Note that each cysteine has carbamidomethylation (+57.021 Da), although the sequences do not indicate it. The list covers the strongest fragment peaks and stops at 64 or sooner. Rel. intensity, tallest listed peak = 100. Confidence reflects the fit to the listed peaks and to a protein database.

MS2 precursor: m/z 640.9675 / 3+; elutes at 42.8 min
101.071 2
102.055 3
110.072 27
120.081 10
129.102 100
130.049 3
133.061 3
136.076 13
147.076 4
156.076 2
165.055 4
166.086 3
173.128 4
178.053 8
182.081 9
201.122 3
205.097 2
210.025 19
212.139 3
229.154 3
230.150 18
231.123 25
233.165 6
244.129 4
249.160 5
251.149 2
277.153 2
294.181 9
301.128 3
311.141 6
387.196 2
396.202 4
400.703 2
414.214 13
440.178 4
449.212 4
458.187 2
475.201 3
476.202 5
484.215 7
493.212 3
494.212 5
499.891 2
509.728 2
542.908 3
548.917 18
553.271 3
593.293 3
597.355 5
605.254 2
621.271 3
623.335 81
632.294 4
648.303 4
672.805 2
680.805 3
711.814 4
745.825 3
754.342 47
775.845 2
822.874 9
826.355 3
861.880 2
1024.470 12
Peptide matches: {"LYHPDRN[+0.9840]SGSAEAAERF": "probable, 90%"}
PTMs: deamidation on N7
Chemical formula: C82H121N25O29
Mass error: +2.3 ppm
Intensity explained: 32%
Backbone bonds with an ion: 5 of 16
From protein: DnaJ homolog subfamily C member 30, mitochondrial (DNAJC30, Q96LL9)
Protein positions: 75-91
Protein's organism: Homo sapiens
Order not fixed by the main ion series: L1-Y2, P4-D5, R6-N7, S8-R16
Peak annotations:
101.071 2 n/a
102.055 3 immonium E
110.072 27 immonium H
120.081 10 immonium F
129.102 100 n/a
130.049 3 n/a
133.061 3 n/a
136.076 13 immonium Y
147.076 4 n/a
156.076 2 n/a
165.055 4 n/a
166.086 3 y1
173.128 4 n/a
178.053 8 n/a
182.081 9 n/a
201.122 3 n/a
205.097 2 n/a
210.025 19 n/a
212.139 3 n/a
229.154 3 n/a
230.150 18 n/a
231.123 25 n/a
233.165 6 n/a
244.129 4 n/a
249.160 5 a2
251.149 2 n/a
277.153 2 b2
294.181 9 n/a
301.128 3 n/a
311.141 6 n/a
387.196 2 n/a
396.202 4 b3-H2O
400.703 2 n/a
414.214 13 b3
440.178 4 n/a
449.212 4 b7++
458.187 2 n/a
475.201 3 n/a
476.202 5 n/a
484.215 7 b8-NH3++
493.212 3 n/a
494.212 5 n/a
499.891 2 n/a
509.728 2 n/a
542.908 3 n/a
548.917 18 y15+++
553.271 3 n/a
593.293 3 n/a
597.355 5 n/a
605.254 2 n/a
621.271 3 n/a
623.335 81 n/a
632.294 4 n/a
648.303 4 y12++
672.805 2 n/a
680.805 3 n/a
711.814 4 n/a
745.825 3 y14-NH3++
754.342 47 y14++
775.845 2 n/a
822.874 9 y15++
826.355 3 n/a
861.880 2 n/a
1024.470 12 y10

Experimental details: The sample material stems from Homo sapiens. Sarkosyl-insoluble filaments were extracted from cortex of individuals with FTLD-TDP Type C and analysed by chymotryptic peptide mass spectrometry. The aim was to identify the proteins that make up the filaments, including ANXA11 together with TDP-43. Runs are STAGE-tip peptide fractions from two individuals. Conditions of this sample: material: prefrontal cortex, sarkosyl-insoluble filament extract; clinical group: FTLD-TDP type C; extract: sarkosyl-insoluble, chymotrypsin digest; fraction: 1. Peptides were generated by digestion with chymotrypsin. How were the spectra acquired? On Q Exactive Plus, using HCD.